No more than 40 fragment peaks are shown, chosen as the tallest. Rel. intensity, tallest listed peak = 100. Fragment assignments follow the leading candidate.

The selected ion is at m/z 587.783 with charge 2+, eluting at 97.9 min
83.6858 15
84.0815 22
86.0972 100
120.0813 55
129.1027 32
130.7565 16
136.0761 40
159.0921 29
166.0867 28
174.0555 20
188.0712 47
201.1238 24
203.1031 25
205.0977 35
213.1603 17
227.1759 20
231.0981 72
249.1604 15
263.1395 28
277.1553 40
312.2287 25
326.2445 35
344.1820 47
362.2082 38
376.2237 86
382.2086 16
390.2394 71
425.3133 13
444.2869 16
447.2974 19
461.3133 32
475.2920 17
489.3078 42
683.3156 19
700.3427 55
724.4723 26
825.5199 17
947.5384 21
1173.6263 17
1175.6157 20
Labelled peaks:
y1 205.0977
y6 700.3427
b2 231.0981
b3 344.1820
y6-17 683.3156
a2 203.1031
int(PGIN) 382.2086
imm L/I 86.0972
imm W 159.0921
Proposed sequence: TEIMPGINNW - 90%
Modifications: none
Calculated monoisotopic mass: 1173.5488 Da
Share of listed intensity explained: 30%
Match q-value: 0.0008
Protein: C2 domain-containing protein 5 (C2CD5, Q86YS7)
Position in protein: 709-718
Organism: Homo sapiens
Measured neutral mass: 1173.551 Da

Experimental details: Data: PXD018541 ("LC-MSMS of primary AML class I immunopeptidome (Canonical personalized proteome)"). The biological material was derived from Homo sapiens. Sample details: material: xenograft tumor from NSG mouse; clinical group: acute myeloid leukemia; extract: MHC class I peptides. Digestion protocol: none (no protease). Spectra from Q Exactive HF.